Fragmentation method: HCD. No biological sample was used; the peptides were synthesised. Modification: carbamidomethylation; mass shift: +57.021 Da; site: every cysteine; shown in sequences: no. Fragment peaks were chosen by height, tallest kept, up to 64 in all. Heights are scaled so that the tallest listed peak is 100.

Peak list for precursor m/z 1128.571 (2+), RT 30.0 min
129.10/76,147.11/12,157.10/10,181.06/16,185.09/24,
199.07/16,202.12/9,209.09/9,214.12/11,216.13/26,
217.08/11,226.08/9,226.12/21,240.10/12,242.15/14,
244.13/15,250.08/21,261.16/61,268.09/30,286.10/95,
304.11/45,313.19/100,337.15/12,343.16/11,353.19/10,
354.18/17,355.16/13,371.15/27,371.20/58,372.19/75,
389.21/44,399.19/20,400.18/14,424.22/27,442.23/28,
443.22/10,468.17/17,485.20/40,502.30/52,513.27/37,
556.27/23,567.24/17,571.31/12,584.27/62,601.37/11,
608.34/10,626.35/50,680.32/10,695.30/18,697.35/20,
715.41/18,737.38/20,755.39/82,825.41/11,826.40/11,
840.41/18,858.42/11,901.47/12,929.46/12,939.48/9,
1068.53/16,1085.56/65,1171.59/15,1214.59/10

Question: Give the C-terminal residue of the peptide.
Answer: Lysine (K)

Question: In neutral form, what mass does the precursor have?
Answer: First m/z − 1.00728, then × 2: 2255.127 Da.

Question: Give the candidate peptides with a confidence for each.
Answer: ESSLPSKEALEPSGENVIQNK
Confidence: 99%

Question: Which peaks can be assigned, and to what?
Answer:
y1-H2O: 129.10
y1: 147.11
int. PS-CO: 157.10
int. PS: 185.09
b2-H2O: 199.07
int. NV: 214.12
int. SK: 216.13
b2: 217.08
int. IQ: 242.15
y2-NH3: 244.13
y2: 261.16
b3-H2O: 286.10
b3: 304.11
int. PSK: 313.19
int. ENV: 343.16
int. EPSG: 371.15
y3-H2O: 371.20
y3-NH3: 372.19
y3: 389.21
b4-H2O: 399.19
int. GENV: 400.18
int. PSKE: 442.23
int. PSGEN: 485.20
y4: 502.30
b10-NH3^2: 513.27
int. PSGENV: 584.27
int. PSKEAL: 626.35
y6: 715.41
b8-H2O: 840.41
b8: 858.42
y8: 901.47
b9: 929.46
y10-NH3: 1068.53
y10: 1085.56
b11: 1171.59
y11: 1214.59

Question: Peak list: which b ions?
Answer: b2, b3, b8, b9 and b11.

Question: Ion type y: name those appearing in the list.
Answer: y1, y2, y3, y4, y6, y8, y10 and y11.

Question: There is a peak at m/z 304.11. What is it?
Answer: The ion b3 accounts for m/z 304.11: the first 3 residues (ESS), charge 1+.